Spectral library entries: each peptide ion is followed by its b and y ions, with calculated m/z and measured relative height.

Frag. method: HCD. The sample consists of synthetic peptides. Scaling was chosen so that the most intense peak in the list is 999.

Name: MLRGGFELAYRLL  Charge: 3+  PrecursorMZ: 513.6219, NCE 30
132.102 30 y1
245.132 20 b2
245.186 20 y2
282.679 10 y4^2
331.676 10 b6^2
374.739 30 y6^2
396.197 110 b7^2
401.233 30 b3
401.287 110 y3
452.739 30 b8^2
515.276 50 b5
564.350 719 y4
635.388 999 y5
662.344 240 b6
704.409 80 y12^2
748.472 300 y6
791.387 779 b7
877.514 30 y7
904.471 110 b8
975.508 20 b9

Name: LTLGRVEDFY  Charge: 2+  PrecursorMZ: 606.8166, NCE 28
182.081 579 y1
215.139 370 b2
329.150 210 y2
442.745 120 b8^2
444.177 20 y3
499.751 60 y8^2
516.280 40 b9^2
541.346 40 b5
550.275 30 y9^2
640.414 50 b6
769.457 200 b7
828.389 20 y6
884.484 839 b8
885.410 420 y7
998.494 999 y8
1031.552 659 b9
1099.542 350 y9

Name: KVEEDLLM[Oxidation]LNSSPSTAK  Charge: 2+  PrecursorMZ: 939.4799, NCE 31
147.113 150 y1
218.150 172 y2
228.171 107 b2
319.198 183 y3
357.213 118 b3
406.230 64 y4
486.256 107 b4
487.747 11 b8^2
503.282 999 y5
590.314 269 y6
601.283 258 b5
644.826 21 b11^2
677.346 269 y7
714.367 215 b6
761.377 21 y14^2
791.389 365 y8
827.451 290 b7
875.432 32 y16^2
904.473 398 y9
974.486 129 b8
1051.509 301 y10
1087.570 86 b9
1164.593 183 y11
1201.613 54 b10
1277.677 97 y12
1288.645 43 b11
1375.677 86 b12
1392.704 86 y13
1521.746 64 y14
1650.789 86 y15
1731.847 21 b16
1749.858 32 y16

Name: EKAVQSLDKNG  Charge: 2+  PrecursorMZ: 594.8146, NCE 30
190.082 379 y2
258.145 257 b2
318.177 500 y3
329.182 620 b3
428.250 288 b4
433.204 409 y4
530.293 257 y10^2
546.288 182 y5
556.309 166 b5
557.299 303 b10^2
633.320 560 y6
761.379 469 y7
860.447 590 y8
871.452 318 b8
931.484 999 y9
999.547 454 b9

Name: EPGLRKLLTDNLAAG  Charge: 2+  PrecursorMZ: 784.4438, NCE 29
147.076 95 y2
218.114 95 y3
227.103 95 b2
553.309 333 b5
562.327 143 b10^2
619.349 238 b11^2
671.396 143 y13^2
675.891 523 b12^2
711.409 999 b13^2
719.922 619 y14^2
746.928 666 b14^2
794.488 190 b7
907.572 238 b8
1008.620 95 b9
1123.647 285 b10
1237.690 95 b11
1350.774 95 b12

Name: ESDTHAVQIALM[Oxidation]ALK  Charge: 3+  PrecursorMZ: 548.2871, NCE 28
147.113 80 y1
260.197 30 y2
296.180 40 y5^2
331.234 80 y3
331.699 120 y6^2
370.664 10 b7^2
388.241 60 y7^2
434.693 130 b8^2
452.270 40 y8^2
478.269 200 y4
491.235 30 b9^2
591.353 599 y5
605.852 20 y11^2
641.253 60 b6
656.376 40 y12^2
662.391 999 y6
713.890 130 y13^2
740.321 110 b7
757.406 80 y14^2
775.475 509 y7
868.380 200 b8
903.533 110 y8
981.464 40 b9
1052.501 10 b10

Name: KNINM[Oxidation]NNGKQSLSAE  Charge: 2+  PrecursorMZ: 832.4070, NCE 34
148.060 695 y1
219.098 493 y2
243.145 430 b2
306.130 569 y3
356.229 999 b3
419.214 164 y4
506.246 253 y5
579.788 316 b10^2
617.308 240 b5
623.304 506 b11^2
679.846 645 b12^2
723.362 240 b13^2
758.880 392 b14^2
762.399 190 y7
819.421 341 y8
845.393 392 b7
902.415 506 b8
933.464 190 y9
1030.510 506 b9
1047.506 177 y10
1158.568 240 b10

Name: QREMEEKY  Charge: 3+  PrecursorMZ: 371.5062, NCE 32
182.081 674 y1
207.608 75 b3^2
285.167 325 b2
310.176 999 y2
414.210 874 b3
439.219 225 y3
545.250 275 b4
568.261 100 y4
674.293 125 b5
803.335 200 b6